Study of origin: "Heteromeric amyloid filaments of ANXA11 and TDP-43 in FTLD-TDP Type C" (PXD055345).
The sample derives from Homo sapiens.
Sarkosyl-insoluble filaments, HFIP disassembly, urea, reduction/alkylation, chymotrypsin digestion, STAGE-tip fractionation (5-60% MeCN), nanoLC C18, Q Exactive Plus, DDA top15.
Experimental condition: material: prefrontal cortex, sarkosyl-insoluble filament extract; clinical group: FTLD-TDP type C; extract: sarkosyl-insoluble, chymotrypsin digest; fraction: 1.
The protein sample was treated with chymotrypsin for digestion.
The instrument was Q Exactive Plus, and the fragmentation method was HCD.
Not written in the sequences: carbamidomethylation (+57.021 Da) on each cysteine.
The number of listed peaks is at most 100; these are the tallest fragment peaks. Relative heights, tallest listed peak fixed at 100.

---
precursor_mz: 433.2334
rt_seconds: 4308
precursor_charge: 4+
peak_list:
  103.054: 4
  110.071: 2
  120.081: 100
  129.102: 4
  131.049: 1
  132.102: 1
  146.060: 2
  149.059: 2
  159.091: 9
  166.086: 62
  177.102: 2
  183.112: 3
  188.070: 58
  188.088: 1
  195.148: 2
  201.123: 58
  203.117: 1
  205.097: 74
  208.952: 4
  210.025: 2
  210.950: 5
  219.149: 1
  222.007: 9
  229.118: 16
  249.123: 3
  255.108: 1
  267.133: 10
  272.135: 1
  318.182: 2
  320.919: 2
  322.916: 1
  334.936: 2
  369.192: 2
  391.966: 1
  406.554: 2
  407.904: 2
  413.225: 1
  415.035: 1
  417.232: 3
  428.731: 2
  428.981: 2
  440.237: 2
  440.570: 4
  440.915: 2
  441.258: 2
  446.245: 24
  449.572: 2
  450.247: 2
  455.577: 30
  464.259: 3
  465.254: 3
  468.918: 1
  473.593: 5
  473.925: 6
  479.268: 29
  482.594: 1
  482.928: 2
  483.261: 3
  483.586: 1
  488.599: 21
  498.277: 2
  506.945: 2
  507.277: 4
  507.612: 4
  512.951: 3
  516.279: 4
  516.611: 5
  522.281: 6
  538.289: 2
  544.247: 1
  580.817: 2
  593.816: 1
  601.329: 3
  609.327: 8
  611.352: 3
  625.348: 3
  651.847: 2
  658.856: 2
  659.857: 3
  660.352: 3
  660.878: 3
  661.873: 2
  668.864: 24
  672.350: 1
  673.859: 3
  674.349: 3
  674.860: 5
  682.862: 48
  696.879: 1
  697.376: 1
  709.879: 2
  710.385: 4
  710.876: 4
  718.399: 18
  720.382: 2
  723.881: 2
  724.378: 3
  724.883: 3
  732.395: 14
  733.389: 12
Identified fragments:
166.086: y1 +F
267.133: y2 +T
272.135: b2 +DR
544.247: b5 +QSG
507.277: b9^2+
580.817: b10^2+ +F
609.327: b11^2+ +G
406.554: b11^3+
682.862: b12^2+ +F
455.577: b12^3+
732.395: b13^2+ +V
488.599: b13^3+
522.281: b14^3+ +T
249.123: y2-H2O
255.108: b2-NH3
498.277: b9-H2O^2+
673.859: b12-H2O^2+
674.349: b12-NH3^2+
723.881: b13-NH3^2+
428.731: precursor-H2O^4+
428.981: precursor-NH3^4+
120.081: Imm-F
724.378: b13-NH3^2+ 13C
724.883: b13-NH3^2+ 13C2
Rank 1: DRQSGKKRGFGFVTF (prob. 0.99)
Molecular formula: C78H120N24O21
Theoretical neutral mass: 1728.9060 Da
Cleavages seen: 8 of 14
Taxon: Homo sapiens
Precursor neutral mass: 1728.904 Da
Stretches of unproven order: D1-R2, Q3-G5, K6-G9